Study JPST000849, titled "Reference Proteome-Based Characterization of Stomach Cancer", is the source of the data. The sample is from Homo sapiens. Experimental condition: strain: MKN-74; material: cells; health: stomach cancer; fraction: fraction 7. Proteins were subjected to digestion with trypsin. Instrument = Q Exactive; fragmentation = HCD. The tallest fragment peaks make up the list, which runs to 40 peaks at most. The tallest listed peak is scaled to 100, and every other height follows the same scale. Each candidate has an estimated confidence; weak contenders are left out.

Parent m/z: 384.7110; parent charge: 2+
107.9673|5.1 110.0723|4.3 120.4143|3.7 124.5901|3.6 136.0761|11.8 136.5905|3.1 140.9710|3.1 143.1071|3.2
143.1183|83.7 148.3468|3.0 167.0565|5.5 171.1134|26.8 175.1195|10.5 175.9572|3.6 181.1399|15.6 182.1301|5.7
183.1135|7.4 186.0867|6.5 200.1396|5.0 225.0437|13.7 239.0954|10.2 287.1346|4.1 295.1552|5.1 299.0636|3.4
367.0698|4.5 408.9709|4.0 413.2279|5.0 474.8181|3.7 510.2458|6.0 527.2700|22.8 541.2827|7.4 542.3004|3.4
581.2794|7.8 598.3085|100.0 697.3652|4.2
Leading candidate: AVANTMR(+6) (secure)
Modified residues: a heavy SILAC label on R7
Elemental formula: C24[13C]6H55N11O10S
Theoretical neutral mass: 767.4055 Da
Error: +2.5 ppm
Intensity explained: 68%
Bond coverage: 4 of 6
Organism: Homo sapiens
Neutral mass: 767.407 Da
Order taken from the database: A1-V2, T5-M6
Fragment ions: 181.1399 -> y1; 413.2279 -> y3; 527.2700 -> y4; 598.3085 -> y5; 171.1134 -> b2; 295.1552 -> y2-NH3; 510.2458 -> y4-NH3; 581.2794 -> y5-NH3; 143.1183 -> a2; 186.0867 -> internal-AN; 287.1346 -> internal-ANT